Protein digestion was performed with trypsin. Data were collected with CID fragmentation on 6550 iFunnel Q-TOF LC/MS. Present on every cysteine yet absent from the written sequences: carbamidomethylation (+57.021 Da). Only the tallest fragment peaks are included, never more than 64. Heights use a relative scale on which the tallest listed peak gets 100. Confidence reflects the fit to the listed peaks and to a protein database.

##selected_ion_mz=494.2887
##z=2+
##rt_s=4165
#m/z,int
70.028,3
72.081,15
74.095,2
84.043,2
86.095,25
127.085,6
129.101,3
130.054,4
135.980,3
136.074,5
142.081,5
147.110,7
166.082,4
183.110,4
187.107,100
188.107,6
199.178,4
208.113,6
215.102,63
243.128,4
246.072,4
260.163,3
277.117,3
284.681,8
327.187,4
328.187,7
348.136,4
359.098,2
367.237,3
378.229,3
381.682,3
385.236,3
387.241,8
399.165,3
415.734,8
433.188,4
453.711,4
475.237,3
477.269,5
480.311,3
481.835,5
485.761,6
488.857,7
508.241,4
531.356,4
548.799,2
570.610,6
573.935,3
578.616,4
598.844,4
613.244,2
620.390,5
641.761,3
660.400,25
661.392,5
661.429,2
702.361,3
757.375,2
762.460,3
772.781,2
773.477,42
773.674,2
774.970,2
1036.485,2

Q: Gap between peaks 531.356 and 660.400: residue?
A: The match is glutamate (E): gap 129.044, residue mass 129.043.

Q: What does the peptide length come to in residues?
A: 9 residues in total.

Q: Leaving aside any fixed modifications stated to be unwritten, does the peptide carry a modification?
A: No, there is none to report.

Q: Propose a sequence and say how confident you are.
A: DVLESLLAK [90%]

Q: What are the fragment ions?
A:
72.081  immonium V
84.043  immonium E-H2O
86.095  immonium L/I
129.101  y1-H2O
147.110  y1
187.107  a2
215.102  b2
328.187  b3
387.241  y7²⁺
531.356  y5
660.400  y6
773.477  y7

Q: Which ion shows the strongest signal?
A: m/z 187.107 is assigned as a2, that is, the first 2 residues (DV), charge 1+, minus CO.